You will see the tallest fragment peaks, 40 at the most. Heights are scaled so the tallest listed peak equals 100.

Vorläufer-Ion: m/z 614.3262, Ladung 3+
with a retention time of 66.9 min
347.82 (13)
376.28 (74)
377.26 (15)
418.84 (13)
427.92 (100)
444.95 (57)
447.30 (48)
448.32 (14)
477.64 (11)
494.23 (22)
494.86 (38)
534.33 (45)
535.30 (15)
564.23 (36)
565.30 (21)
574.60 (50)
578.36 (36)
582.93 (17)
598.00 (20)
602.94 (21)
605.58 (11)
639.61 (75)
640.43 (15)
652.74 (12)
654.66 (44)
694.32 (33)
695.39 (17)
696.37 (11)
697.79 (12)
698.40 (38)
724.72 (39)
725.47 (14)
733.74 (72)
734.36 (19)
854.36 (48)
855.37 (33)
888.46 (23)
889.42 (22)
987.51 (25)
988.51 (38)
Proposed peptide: AHEILPNLVC[Carbamidomethyl]C[Carbamidomethyl]SAK[TMT6plex]
Confidence in the match: 0.99
Elemental formula: C76[13C]4H134N21[15N]O23S2; Bonds covered: 7 of 13; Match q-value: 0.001; Protein match: T-complex protein 1 subunit theta (CCT8, P50990); Taxon: Homo sapiens; Stretches of unproven order: A1-L5, P6-L8
Peak labels: 376.28 y_1, 447.30 y_2, 534.33 y_3, 694.32 y_4, 347.82 y_4++, 854.36 y_5, 427.92 y_5++, 639.61 y_9++, 564.23 b_5, 888.46 b_8, 444.95 b_8++, 987.51 b_9, 494.23 b_9++, 574.60 b_10++, 654.66 b_11++, 697.79 b_12++, 733.74 b_13++, 377.26 y_1 13C, 448.32 y_2 13C, 535.30 y_3 13C, 695.39 y_4 13C, 855.37 y_5 13C

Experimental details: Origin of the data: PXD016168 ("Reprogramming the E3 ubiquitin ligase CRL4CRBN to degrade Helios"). Sampled organism(s): Homo sapiens. Recorded for this sample: run type: fraction series; strain: Jurkat; material: cells; health: T-cell acute lymphoblastic leukemia cell line; time: 4 hours; tmt channels: vehicle (DMSO) x3, ALV1 1 µM, ALV2 1 µM; fraction: 6. Digestion of the proteins employed trypsin. Mass spectrometer Orbitrap Fusion Lumos, fragmentation CID. Expect fragment mass errors of up to 0.5 m/z.